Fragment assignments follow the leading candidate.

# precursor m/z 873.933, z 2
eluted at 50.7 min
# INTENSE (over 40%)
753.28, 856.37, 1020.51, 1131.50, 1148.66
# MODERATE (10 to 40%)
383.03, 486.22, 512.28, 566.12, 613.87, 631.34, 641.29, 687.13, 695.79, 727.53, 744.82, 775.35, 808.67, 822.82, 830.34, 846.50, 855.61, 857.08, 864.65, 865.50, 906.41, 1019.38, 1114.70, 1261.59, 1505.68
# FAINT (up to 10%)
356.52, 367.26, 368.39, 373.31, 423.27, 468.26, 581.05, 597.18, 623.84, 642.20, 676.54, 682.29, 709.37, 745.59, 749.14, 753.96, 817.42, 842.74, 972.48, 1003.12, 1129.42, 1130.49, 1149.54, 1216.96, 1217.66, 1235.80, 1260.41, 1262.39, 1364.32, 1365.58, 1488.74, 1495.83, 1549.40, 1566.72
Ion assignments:
| m/z | ion |
|---|---|
| 1148.66 | y9 |
| 1020.51 | y8 |
| 753.28 | y12 2+ |
| 1131.50 | y9-NH3 |
| 1261.59 | y10 |
| 695.79 | y11 2+ |
| 775.35 | y6 |
| 512.28 | y4 |
| 641.29 | y5 |
| 631.34 | y10 2+ |
| 1505.68 | y12 |
| 906.41 | y7 |
| 486.22 | b4 |
| 727.53 | b6 |
| 1488.74 | y12-NH3 |
| 468.26 | b4-H2O |
| 1130.49 | y9-H2O |
| 817.42 | y13 2+ |
| 642.20 | y5 13C |
| 1566.72 | b13 |
| 709.37 | b6-H2O |
| 1217.66 | b10-H2O |
| 972.48 | b8 |
| 1149.54 | y9 13C |
ID: LQDEIQNMK(+6)EEMAR(+6) (prob. 99%)
PTMs: a heavy SILAC label on K9 and a heavy SILAC label on R14
Elemental formula: C58[13C]12H119N21O26S2
Theoretical neutral mass: 1745.8479 Da
Cleavages seen: 11 of 13
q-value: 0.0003
Protein's organism: Mus musculus
Neutral mass: 1745.851 Da
Order taken from the database: E11-A13

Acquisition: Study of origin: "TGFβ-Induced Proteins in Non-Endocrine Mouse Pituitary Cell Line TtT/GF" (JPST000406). Sample species: Mus musculus. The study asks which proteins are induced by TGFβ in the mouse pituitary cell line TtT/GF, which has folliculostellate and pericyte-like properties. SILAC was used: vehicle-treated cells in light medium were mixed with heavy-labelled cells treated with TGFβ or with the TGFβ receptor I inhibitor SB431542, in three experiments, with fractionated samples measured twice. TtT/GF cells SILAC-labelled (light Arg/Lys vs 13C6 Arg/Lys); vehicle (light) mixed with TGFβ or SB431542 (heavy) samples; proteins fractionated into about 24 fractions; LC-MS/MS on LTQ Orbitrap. The proteins underwent trypsin digestion. Measurements were performed with LTQ Orbitrap as the instrument. MS2 resolution: low (0.5 m/z tolerance).